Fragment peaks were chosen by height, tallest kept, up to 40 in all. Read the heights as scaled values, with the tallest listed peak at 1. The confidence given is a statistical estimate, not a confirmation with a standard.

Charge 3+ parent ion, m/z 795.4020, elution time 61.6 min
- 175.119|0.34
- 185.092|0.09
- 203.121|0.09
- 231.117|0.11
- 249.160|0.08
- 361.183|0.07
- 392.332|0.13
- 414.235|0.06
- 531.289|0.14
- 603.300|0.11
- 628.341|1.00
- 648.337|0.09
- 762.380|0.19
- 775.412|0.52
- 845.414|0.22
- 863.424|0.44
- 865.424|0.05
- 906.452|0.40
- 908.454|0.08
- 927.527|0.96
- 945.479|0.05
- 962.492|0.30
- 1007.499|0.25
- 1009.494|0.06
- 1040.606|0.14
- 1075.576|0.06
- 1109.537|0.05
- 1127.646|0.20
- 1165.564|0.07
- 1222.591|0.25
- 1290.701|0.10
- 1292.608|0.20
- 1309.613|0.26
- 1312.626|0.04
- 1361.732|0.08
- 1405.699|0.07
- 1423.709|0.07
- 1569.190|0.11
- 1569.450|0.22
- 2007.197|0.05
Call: [Carbamidomethyl]-KDLYANTVLSGGTTMFPGIADR [70%]
Observed mass: 2383.184 Da
Annotation: [(175.119, "y1 +R"), (361.183, "y3 +AD"), (531.289, "y5 +GI"), (628.341, "y6 +P"), (775.412, "y7 +F"), (906.452, "y8 +M"), (1007.499, "y9 +T"), (1165.564, "y11 +GT"), (1222.591, "y12 +G"), (1309.613, "y13 +S"), (414.235, "b3 +[Carbamidomethyl]-KDL"), (648.337, "b5 +YA"), (762.380, "b6 +N"), (863.424, "b7 +T"), (962.492, "b8 +V"), (1075.576, "b9 +L"), (845.414, "b7-H2O")]

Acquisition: The sample material stems from Schistosoma mansoni. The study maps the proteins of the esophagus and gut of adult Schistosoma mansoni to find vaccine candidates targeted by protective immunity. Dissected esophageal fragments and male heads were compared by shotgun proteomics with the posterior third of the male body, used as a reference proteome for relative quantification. The sample: material: esophageal fragment; time: adult, 45 days after mouse infection. Protein digestion was performed with trypsin.